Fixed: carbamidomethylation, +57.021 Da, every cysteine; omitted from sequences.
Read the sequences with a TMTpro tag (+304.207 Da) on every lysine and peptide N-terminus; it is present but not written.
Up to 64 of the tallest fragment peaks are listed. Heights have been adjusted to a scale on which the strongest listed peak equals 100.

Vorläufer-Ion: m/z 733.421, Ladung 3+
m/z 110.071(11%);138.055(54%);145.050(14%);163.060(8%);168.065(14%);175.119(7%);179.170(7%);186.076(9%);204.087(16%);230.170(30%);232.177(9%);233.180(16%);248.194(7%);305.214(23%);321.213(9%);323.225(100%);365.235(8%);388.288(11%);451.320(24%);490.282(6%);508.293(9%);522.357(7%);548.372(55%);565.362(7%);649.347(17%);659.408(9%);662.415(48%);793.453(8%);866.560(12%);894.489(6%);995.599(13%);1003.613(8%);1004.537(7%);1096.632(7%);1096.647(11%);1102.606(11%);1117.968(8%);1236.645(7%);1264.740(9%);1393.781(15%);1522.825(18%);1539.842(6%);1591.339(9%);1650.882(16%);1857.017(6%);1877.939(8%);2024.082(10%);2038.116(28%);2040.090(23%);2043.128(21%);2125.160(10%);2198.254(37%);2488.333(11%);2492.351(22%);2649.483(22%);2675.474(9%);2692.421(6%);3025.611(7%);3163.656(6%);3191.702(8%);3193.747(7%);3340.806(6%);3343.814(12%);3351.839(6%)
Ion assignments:
mz,ion
451.320,y1
548.372,y2
1102.606,y7
866.560,b2
995.599,b3
1096.647,b4
1264.740,b6
1393.781,b7
1522.825,b8
1650.882,b9
659.408,y3-17
2198.254,precursor
305.214,cleaved tag
Leading candidate: KEETPAEEQPK 99%
Matched intensity: 26%; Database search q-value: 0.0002; Order not fixed by the main ion series: K1-E2, P5-A6

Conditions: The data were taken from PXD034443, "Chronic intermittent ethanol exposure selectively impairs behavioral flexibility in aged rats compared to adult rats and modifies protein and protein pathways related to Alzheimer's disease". Sample: Rattus norvegicus. Recorded for this sample: material: hippocampus; time: aged (70 weeks old at start); tmt mix: ethanol gavage and water gavage rats; fraction: 20. Proteins were cut into peptides with trypsin. Recorded on Q Exactive HF.